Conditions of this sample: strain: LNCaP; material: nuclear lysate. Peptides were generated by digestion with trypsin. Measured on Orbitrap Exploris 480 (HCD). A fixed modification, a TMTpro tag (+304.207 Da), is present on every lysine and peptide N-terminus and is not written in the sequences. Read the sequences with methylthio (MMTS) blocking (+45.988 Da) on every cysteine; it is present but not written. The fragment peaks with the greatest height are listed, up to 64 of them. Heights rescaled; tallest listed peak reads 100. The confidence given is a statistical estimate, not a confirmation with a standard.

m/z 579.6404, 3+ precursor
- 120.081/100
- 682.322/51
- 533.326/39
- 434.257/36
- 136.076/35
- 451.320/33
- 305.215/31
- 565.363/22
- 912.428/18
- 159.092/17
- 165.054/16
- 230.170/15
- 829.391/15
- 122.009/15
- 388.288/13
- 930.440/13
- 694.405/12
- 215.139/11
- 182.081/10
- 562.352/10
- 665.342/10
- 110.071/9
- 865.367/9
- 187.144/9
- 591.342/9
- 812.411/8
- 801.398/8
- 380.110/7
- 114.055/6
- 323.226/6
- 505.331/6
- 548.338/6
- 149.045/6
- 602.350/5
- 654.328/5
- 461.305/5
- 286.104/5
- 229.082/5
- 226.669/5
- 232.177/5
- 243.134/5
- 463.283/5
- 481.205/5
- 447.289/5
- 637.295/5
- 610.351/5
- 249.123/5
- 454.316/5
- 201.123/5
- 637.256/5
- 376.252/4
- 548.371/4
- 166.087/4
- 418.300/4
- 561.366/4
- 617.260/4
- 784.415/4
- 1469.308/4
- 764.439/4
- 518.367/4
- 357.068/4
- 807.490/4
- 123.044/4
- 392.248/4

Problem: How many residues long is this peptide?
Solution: The peptide is 9 residues long.

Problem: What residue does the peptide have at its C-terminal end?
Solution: Lysine (K).

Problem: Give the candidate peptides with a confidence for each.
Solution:
#1 EVCFTIENK - secure, 99%

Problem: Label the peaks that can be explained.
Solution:
m/z 120.081: imm F
m/z 187.144: int(TI-CO)
m/z 215.139: int(TI)
m/z 243.134: int(IE)
m/z 249.123: int(FT)
m/z 305.215: intact tag
m/z 434.257: b1+
m/z 451.320: y1+
m/z 505.331: a2+
m/z 533.326: b2+
m/z 548.338: y2-NH3+
m/z 565.363: y2+
m/z 654.328: a3+
m/z 682.322: b3+
m/z 694.405: y3+
m/z 801.398: a4+
m/z 807.490: y4+
m/z 829.391: b4+
m/z 912.428: b5-H2O+
m/z 930.440: b5+